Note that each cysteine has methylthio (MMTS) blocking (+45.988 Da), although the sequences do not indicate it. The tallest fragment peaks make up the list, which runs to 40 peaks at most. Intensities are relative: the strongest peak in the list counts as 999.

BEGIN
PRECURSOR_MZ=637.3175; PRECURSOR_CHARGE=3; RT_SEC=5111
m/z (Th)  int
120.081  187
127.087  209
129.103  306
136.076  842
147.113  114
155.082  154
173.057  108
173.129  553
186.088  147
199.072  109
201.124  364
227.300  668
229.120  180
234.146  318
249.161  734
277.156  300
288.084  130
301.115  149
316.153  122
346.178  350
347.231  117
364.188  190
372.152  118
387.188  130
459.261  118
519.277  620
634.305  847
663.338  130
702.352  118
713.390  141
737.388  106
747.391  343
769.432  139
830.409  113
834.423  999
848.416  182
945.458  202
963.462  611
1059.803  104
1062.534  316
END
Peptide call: LYSIADGQVESIDGDLSK
Chance of being right: 0.99
Next best: -
Modified residues: none; Calculated mass: 1908.9317 Da; Observed mass: 1908.931 Da; Order not shown by the fragments: L1-Y2, I4-D6, G7-Q8, G14-D15
Assigned peaks: 129.103 is y1-H2O, 136.076 is immonium Y, 147.113 is y1, 173.057 is internal DG, 173.129 is internal SI-CO, 186.088 is internal GQ, 201.124 is internal SI, 229.120 is internal VE, 234.146 is y2, 249.161 is a2, 277.156 is b2, 288.084 is internal DGD, 301.115 is internal DGQ, 316.153 is internal VES, 346.178 is b3-H2O, 347.231 is y3, 364.188 is b3, 372.152 is internal ADGQ, 387.188 is internal SIAD, 459.261 is b4-H2O, 519.277 is y5, 634.305 is y6, 663.338 is b6, 702.352 is b7-H2O, 747.391 is y7, 830.409 is b8-H2O, 834.423 is y8, 848.416 is b8, 945.458 is y9-H2O, 963.462 is y9, 1062.534 is y10

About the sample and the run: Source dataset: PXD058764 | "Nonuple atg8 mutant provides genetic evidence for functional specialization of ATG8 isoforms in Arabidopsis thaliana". The biological source of the sample is Arabidopsis thaliana. Experimental condition: strain: Col-0; material: seedlings, 7-day-old; extract: streptavidin pull-down of biotinylated proteins, on-bead trypsin digest. Cleavage enzyme: trypsin. Acquisition: HCD on Orbitrap Exploris 480.